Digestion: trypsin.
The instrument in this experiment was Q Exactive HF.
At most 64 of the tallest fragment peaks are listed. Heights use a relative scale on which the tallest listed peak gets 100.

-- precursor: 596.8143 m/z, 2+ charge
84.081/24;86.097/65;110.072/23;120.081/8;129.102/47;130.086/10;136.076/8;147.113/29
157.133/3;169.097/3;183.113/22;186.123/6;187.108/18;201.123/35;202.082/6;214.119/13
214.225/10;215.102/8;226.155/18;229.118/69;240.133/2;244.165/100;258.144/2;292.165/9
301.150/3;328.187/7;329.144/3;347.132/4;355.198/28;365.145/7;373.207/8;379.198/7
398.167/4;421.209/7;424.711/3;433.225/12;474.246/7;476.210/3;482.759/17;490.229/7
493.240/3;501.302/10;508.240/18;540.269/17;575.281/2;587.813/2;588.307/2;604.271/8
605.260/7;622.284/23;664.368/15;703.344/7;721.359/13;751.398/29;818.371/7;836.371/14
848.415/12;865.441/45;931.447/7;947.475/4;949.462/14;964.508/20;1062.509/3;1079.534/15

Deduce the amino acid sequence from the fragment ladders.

The precursor, m/z 596.8143 with charge state 2+, has neutral mass 1191.614 Da.

The y-ion series, read from the C-terminus, with a start of 19.018 (water plus a proton):
y1 147.113: +128.095 = K
y2 244.165: +97.052 = P
y3 373.207: +129.042 = E
y4 501.302: +128.095 = K
y5 664.368: +163.066 = Y
y6 751.398: +87.030 = S
y7 865.441: +114.043 = N
y8 964.508: +99.067 = V
y9 1079.534: +115.026 = D
Spacing between the final y ion and MH+: 113.09 = L/I

b ladder, starting at 1.007 for a proton, read from the N-terminus:
b2 229.118: +228.111 = perhaps D + L/I, or E + V, or M + P (order unknown)
b3 328.187: +99.069 = V
b? 949.462: +621.275 = a gap of unknown composition
Gap between the last b ion and the whole peptide (MH+, less water): 225.15 = perhaps K + P (order unknown)

The match is the peptide LDVNSYKEPK. Its calculated mass is 1191.614 Da. Note that the steps do not separate L from I.

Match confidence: 0.99
Fragment ions: 84.081 K-NH3 immonium, 86.097 L/I immonium, 129.102 y1-H2O, 130.086 y1-NH3, 136.076 Y immonium, 147.113 y1, 186.123 VN-CO internal, 187.108 DV-CO internal, 201.123 a2, 202.082 NS internal, 214.119 VN internal, 215.102 DV internal, 226.155 y2-H2O, 229.118 b2, 240.133 KE-H2O internal, 244.165 y2, 258.144 KE internal, 292.165 YK internal, 301.150 VNS internal, 328.187 b3, 329.144 DVN internal, 347.132 NSY-H2O internal, 355.198 y3-H2O, 365.145 NSY internal, 373.207 y3, 379.198 SYK internal, 421.209 YKE internal, 424.711 y7-NH3^2, 433.225 y7^2, 474.246 y8-NH3^2, 482.759 y8^2, 493.240 NSYK internal, 501.302 y4, 508.240 SYKE internal, 540.269 y9^2, 587.813 precursor-H2O^2, 664.368 y5, 751.398 y6, 848.415 y7-NH3, 865.441 y7, 931.447 b8-H2O, 947.475 y8-NH3, 949.462 b8, 964.508 y8, 1062.509 y9-NH3, 1079.534 y9